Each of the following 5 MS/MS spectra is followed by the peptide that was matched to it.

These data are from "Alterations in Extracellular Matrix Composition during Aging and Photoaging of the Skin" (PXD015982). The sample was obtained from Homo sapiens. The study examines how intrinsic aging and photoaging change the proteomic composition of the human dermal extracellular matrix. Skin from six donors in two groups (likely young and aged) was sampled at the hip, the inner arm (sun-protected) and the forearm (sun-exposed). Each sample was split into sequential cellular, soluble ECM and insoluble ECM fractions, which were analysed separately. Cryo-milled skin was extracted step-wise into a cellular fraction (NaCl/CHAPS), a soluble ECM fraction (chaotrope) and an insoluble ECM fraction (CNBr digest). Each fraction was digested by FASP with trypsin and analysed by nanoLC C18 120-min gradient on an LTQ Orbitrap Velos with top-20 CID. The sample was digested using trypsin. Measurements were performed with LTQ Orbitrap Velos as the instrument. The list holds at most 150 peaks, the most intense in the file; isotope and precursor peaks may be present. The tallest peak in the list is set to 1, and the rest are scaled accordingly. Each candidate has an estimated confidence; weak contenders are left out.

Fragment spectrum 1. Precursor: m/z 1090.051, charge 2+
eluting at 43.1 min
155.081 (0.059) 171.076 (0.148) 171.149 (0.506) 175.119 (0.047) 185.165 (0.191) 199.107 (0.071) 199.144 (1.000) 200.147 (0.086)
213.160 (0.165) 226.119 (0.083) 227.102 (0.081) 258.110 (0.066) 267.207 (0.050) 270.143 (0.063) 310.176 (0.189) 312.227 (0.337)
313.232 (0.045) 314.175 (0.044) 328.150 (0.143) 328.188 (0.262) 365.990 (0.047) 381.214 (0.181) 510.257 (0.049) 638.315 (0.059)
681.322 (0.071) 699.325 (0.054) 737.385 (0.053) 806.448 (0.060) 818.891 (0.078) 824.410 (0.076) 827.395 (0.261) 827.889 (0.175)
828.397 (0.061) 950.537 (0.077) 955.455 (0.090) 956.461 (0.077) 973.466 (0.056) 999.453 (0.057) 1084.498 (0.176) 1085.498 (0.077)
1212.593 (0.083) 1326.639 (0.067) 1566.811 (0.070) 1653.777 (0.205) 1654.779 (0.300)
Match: VVIVDPETNKEMSVQEAYK (confident, 99%)
Fragment annotation: a2 at 171.149 | internal-VI-CO at 185.165 | internal-PE-CO at 199.107 | b2 at 199.144 | b2 13C at 200.147 | internal-VI at 213.160 | internal-PE at 227.102 | internal-QE at 258.110 | y2 at 310.176 | b3 at 312.227 | b3 13C at 313.232 | internal-PET at 328.150 | internal-IVD at 328.188 | y3 at 381.214 | y4 at 510.257 | y5 at 638.315 | y6 at 737.385 | y7 at 824.410 | y14^2 at 827.395 | y14^2 13C at 827.889 | y14^2 13C2 at 828.397 | y8 at 955.455 | y8 13C at 956.461 | y9 at 1084.498 | y9 13C at 1085.498 | y10 at 1212.593 | y11 at 1326.639 | y14 at 1653.777 | y14 13C at 1654.779

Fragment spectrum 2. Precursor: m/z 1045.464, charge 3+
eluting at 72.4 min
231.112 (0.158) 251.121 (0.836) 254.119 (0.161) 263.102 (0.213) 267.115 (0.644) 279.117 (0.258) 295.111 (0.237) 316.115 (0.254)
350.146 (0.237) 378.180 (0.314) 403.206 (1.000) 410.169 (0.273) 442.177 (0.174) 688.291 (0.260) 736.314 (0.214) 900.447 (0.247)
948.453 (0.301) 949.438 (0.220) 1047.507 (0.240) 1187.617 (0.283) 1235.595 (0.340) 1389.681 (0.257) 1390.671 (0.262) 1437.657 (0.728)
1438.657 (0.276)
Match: M[Oxidation]FFDAELSQM[Oxidation]QTHVSDTSVVLSMDNNR (fairly confident, 90%)
Fragment annotation: b2-CH4SO at 231.112 | internal-FD at 263.102 | a2 at 267.115 | b2 at 295.111 | internal-DAE at 316.115 | b3-CH4SO at 378.180 | y3 at 403.206 | internal-FFD at 410.169 | b3 at 442.177 | y6 at 736.314 | y8 at 948.453 | y9 at 1047.507 | y11 at 1235.595 | y13 at 1437.657 | y13 13C at 1438.657

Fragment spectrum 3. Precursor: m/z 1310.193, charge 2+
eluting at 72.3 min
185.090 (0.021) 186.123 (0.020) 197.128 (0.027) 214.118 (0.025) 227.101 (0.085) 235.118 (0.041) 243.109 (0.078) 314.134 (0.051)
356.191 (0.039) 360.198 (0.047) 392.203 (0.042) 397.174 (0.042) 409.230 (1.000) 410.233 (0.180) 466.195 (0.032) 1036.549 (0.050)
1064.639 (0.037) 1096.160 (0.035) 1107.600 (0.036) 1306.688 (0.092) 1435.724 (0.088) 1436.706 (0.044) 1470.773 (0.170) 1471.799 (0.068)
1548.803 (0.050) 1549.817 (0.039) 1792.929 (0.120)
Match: LISPESTVMLLEAQAATGGIIDPHR (fairly confident, 90%)
Fragment annotation: internal-SP at 185.090 | internal-PE at 227.101 | internal-PH at 235.118 | internal-SPE at 314.134 | y3-NH3 at 392.203 | y3 at 409.230 | y3 13C at 410.233 | y10 at 1036.549 | y11 at 1107.600 | y13 at 1306.688 | y14 at 1435.724 | y15 at 1548.803 | y15 13C at 1549.817 | y17 at 1792.929

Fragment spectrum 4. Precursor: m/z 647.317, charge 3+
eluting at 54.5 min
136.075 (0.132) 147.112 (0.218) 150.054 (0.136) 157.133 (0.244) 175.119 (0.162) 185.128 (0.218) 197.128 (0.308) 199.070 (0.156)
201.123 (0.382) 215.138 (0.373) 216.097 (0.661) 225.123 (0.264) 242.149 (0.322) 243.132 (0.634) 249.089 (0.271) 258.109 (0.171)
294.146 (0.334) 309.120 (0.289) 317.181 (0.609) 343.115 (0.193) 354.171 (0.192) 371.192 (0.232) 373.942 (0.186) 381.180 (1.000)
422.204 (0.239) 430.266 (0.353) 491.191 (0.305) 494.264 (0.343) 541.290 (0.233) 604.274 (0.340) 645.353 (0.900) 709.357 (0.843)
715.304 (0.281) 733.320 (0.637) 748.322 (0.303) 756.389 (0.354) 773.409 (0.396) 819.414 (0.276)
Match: TM[Oxidation]QELEIELQSQLSM[Oxidation]K (fairly confident, 90%)
Fragment annotation: y1 at 147.112 | b2 at 249.089 | y2 at 294.146 | y3-CH4SO at 317.181 | internal-QEL at 371.192 | y3 at 381.180 | y4-CH4SO at 430.266 | y4 at 494.264 | y6-CH4SO at 645.353 | y6 at 709.357 | b6 at 748.322 | y13-H2O^2 at 773.409 | y7-H2O at 819.414

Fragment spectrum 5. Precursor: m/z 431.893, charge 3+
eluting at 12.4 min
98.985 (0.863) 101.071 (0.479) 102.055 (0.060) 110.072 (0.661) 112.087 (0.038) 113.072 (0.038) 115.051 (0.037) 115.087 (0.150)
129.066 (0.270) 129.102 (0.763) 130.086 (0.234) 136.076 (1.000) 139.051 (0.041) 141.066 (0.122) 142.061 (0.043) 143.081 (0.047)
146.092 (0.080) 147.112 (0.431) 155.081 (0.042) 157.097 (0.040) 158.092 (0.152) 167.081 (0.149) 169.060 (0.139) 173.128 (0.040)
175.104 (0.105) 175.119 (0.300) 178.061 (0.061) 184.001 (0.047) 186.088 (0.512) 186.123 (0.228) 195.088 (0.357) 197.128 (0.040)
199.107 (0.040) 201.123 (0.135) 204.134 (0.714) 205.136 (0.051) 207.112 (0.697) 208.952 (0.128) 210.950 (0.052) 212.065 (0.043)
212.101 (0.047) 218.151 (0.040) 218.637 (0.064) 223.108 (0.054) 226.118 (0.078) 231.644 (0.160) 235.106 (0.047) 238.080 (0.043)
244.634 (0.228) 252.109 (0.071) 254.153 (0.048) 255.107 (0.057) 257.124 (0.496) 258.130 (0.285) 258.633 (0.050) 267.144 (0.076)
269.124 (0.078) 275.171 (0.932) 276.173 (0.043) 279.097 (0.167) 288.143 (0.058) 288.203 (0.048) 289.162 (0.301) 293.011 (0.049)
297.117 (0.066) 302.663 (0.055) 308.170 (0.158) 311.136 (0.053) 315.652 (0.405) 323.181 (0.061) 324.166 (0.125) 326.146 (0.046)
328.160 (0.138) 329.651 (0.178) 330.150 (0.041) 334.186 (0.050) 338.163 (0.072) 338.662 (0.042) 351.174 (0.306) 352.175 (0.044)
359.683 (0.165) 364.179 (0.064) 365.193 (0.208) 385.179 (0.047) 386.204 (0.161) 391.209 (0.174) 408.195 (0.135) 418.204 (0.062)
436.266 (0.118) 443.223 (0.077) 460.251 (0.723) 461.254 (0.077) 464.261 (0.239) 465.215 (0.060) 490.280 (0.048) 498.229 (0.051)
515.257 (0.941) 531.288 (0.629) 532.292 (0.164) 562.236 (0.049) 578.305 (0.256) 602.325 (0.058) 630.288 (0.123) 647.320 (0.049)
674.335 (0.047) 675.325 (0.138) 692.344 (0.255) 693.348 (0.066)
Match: LGHGVNNAAGQAGK (confident, 99%)
Fragment annotation: Q immonium at 101.071 | H immonium at 110.072 | y1-H2O at 129.102 | y1-NH3 at 130.086 | y1 at 147.112 | y2-H2O at 186.123 | y2 at 204.134 | y2 13C at 205.136 | internal-GHG at 252.109 | internal-NAA at 257.124 | y3 at 275.171 | y3 13C at 276.173 | b3 at 308.170 | internal-VNN at 328.160 | b7-NH3^2 at 338.163 | b7-NH3^2 13C at 338.662 | internal-GHGV at 351.174 | internal-GHGV 13C at 352.175 | b4 at 365.193 | y4-NH3 at 386.204 | internal-HGVN at 408.195 | a5 at 436.266 | y5-NH3 at 443.223 | y5 at 460.251 | y5 13C at 461.254 | b5 at 464.261 | y6 at 531.288 | y6 13C at 532.292 | b6 at 578.305 | y7 at 602.325 | b7-H2O at 674.335 | b7-NH3 at 675.325 | b7 at 692.344 | b7 13C at 693.348